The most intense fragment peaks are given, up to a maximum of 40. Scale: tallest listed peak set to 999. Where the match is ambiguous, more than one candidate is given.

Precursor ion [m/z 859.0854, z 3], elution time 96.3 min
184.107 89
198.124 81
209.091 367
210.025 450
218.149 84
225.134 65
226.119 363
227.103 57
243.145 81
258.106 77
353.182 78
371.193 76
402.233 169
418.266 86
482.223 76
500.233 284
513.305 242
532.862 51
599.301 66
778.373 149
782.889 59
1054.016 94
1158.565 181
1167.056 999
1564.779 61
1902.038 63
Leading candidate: NKPEWNLEPSRPYTSNEDSIAK
Confidence: low
Measured neutral mass: 2574.234 Da
Identified fragments:
184.107 89 n/a
198.124 81 n/a
209.091 367 internal-PE-H2O
210.025 450 n/a
218.149 84 y2
225.134 65 b2-H2O
226.119 363 b2-NH3
227.103 57 internal-PE
243.145 81 b2
258.106 77 n/a
353.182 78 n/a
371.193 76 n/a
402.233 169 n/a
418.266 86 y4
482.223 76 n/a
500.233 284 n/a
513.305 242 n/a
532.862 51 n/a
599.301 66 n/a
778.373 149 y20+++
782.889 59 y14++
1054.016 94 y18++
1158.565 181 y20-NH3++
1167.056 999 y20++
1564.779 61 y14
1902.038 63 n/a

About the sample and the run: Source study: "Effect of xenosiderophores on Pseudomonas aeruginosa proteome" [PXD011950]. Sample species: Pseudomonas aeruginosa PAO1. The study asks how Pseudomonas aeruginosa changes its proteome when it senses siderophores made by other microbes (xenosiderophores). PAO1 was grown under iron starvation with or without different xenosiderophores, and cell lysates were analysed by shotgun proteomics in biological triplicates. Recorded for this sample: strain: PAO1; material: cell lysate; medium: iron-starvation medium. Proteolysis: trypsin. Measurements were performed with Q Exactive as the instrument.